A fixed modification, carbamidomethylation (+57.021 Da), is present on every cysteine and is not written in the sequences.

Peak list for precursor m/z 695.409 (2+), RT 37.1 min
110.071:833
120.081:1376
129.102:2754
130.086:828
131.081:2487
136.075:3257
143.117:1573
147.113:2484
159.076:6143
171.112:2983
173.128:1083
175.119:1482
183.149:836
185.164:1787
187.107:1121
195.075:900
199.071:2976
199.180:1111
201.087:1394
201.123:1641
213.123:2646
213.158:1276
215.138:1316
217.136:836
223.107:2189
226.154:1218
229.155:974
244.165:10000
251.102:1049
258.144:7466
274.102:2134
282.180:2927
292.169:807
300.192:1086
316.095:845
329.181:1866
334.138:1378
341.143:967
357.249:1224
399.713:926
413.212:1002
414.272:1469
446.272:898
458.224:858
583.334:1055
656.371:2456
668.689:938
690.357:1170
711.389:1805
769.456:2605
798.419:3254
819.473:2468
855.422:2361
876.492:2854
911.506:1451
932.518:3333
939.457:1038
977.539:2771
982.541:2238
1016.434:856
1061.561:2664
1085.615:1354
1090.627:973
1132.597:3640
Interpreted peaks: y1 +K (147.113), y3 +PI (357.249), y8 (819.473), y9 +G (876.492), y10 +T (977.539), y11 +L (1090.627), b2 +VS (187.107), b3 +I (300.192), y1-18 (129.102), y1-17 (130.086), b3-18 (282.180)
Shortlist:
#1 VSILTGPPGPNPIK 0.90
Explained intensity: 17% | Bonds covered: 7 of 13 | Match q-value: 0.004 | Neutral mass: 1388.803 Da | Peptide ends: one end was not made by the enzyme

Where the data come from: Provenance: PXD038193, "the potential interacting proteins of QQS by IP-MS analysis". Sample: Arabidopsis thaliana. Experimental condition: material: anthers; time: flower stage 12-15; genotype: QQS overexpression (35S:QQS-GFP); extract: anti-GFP immunoprecipitation. Protein cleavage by trypsin. Acquisition: HCD on LTQ.